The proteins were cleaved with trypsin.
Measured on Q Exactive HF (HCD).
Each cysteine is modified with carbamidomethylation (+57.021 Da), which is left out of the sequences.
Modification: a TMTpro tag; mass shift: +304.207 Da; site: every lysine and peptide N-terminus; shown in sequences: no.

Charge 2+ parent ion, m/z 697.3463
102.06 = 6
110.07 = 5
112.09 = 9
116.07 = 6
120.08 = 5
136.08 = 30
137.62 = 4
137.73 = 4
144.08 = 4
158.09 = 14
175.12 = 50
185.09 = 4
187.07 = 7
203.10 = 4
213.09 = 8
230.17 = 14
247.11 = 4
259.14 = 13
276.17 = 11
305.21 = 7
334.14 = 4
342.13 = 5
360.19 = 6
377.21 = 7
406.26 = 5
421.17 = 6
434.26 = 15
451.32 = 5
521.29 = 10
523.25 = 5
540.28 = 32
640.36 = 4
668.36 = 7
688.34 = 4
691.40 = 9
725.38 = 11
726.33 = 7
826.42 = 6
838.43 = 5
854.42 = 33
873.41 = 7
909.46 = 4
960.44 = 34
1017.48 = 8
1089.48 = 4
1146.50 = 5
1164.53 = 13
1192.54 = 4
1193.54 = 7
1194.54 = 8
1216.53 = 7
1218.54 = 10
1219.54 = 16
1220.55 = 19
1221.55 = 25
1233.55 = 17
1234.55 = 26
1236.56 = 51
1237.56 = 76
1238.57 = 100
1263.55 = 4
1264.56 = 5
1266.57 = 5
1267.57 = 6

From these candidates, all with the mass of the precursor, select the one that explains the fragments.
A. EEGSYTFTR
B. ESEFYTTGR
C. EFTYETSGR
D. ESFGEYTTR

ESFGEYTTR, choice D. The b and y ion matches total 4 for A, 5 for B, 3 for C and 12 for D.

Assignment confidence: 90%
Peak annotations: y1 at 175.12; y2 at 276.17; y3 at 377.21; y4 at 540.28; y7 at 873.41; y8 at 960.44; b1 at 434.26; b2 at 521.29; b3 at 668.36; b4 at 725.38; b5 at 854.42; b6 at 1017.48; y1-NH3 at 158.09; y2-NH3 at 259.14; y3-NH3 at 360.19; y4-NH3 at 523.25; a1 at 406.26; a3 at 640.36; a5 at 826.42; p-H2O++ at 688.34; internal FGE at 334.14; internal SFGE at 421.17; E immonium at 102.06; R-NH3 immonium at 112.09; F immonium at 120.08; Y immonium at 136.08; tag ion at 305.21